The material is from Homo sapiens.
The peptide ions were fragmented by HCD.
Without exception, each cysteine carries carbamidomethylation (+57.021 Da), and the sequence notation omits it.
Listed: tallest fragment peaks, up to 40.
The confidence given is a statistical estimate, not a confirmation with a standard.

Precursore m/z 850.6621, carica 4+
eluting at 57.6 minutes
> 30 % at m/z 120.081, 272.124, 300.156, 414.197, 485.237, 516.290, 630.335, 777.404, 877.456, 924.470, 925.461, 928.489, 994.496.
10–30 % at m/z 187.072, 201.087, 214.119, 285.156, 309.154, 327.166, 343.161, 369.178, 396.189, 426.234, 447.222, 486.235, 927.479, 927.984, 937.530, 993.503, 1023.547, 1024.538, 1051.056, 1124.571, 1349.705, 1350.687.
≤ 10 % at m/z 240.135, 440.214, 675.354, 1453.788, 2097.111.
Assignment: AEAAAAPAAASGPNQMSFTFASPTQVFFNGANVR selected as M+1 (85%)
Calculated mass: 3397.6150 Da
Matched intensity: 62%
Source protein: ATP synthase F(1) complex subunit delta, mitochondrial (ATP5F1D, P30049)
Precursor neutral mass: 3398.619 Da (M+1 peak)
Residues the ladder does not order: A1-E2, P7-S22, P23-Q25, G30-R34
Fragment annotation: 516.290 [y5], 630.335 [y6], 777.404 [y7], 924.470 [y8], 1023.547 [y9], 1349.705 [y12], 675.354 [y12^2], 201.087 [b2], 272.124 [b3], 343.161 [b4], 414.197 [b5], 485.237 [b6], 396.189 [b5-H2O], 214.119 [internal NV], 240.135 [internal AAP], 285.156 [internal ANV], 309.154 [internal PTQ-H2O], 327.166 [internal PTQ], 426.234 [internal PTQV], 120.081 [imm F]